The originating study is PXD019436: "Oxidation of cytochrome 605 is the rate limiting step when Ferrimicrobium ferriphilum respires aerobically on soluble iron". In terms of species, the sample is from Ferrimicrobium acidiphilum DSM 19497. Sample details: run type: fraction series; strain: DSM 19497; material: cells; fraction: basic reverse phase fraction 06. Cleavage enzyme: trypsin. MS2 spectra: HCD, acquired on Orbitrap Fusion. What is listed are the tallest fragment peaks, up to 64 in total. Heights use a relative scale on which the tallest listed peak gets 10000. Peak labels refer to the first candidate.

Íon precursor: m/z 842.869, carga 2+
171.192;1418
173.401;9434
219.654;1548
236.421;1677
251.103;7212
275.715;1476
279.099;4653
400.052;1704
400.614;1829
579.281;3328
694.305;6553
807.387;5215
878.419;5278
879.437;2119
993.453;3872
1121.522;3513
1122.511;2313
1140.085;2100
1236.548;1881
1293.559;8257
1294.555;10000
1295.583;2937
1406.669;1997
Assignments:
| m/z | ion |
|---|---|
| 1294.56 | y11 isotope |
| 1293.56 | y11 |
| 251.10 | a2 |
| 694.31 | y5 |
| 878.42 | y7 |
| 807.39 | y6 |
| 279.10 | b2 |
| 993.45 | y8 |
| 1121.52 | y9 |
| 579.28 | y4 |
| 1236.55 | y10 |
Candidate sequences:
  DYLGDQDAIDIMC[Carbamidomethyl]R (confidence 0.99)
Modified residues: carbamidomethylation on C13
Formula: C69H109N19O26S2
Monoisotopic mass: 1683.7233 Da
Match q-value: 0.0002
Protein: Succinate dehydrogenase flavoprotein subunit (sdhA, A0A0D8FVX5)
Residues: 76-89
Taxon: Ferrimicrobium acidiphilum
Precursor neutral mass: 1683.723 Da
Termini: one end was not made by the enzyme
Residues the ladder does not order: D1-Y2, I11-R14